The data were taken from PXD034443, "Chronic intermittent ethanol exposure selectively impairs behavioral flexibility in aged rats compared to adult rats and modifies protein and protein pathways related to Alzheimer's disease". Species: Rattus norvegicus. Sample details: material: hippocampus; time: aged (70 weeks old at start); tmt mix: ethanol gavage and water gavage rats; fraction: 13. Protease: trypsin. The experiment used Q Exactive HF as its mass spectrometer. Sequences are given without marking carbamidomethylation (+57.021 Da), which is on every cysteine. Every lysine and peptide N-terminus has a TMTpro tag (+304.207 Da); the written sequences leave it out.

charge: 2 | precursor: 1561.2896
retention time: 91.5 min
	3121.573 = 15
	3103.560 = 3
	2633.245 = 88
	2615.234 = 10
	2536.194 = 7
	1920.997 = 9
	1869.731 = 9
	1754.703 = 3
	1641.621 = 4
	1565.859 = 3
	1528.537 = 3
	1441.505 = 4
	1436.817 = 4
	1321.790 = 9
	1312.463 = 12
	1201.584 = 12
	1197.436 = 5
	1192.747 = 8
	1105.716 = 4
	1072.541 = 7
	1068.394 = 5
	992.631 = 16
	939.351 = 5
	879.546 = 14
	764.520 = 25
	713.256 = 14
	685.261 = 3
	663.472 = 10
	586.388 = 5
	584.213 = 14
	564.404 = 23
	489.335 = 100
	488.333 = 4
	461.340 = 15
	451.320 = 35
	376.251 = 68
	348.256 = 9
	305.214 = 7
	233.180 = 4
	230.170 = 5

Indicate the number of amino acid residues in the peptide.
Peptide length = 23 residues.

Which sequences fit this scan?
AIPPGCGDEPEEEDESILDTVIK
ID confidence: 99%

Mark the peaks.
305.214 = whole tag, 348.256 = a1, 376.251 = b1, 451.320 = y1, 461.340 = a2, 489.335 = b2, 564.404 = y2, 584.213 = int PPGCGD, 586.388 = b3, 663.472 = y3, 764.520 = y4, 879.546 = y5, 992.631 = y6, 1072.541 = b8, 1105.716 = y7, 1192.747 = y8, 1201.584 = b9, 1321.790 = y9, 1436.817 = y10, 1565.859 = y11, 1920.997 = y14, 2536.194 = y20, 2615.234 = y21-H2O, 2633.245 = y21, 3121.573 = precursor

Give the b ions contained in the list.
b1, b2, b3, b8 and b9.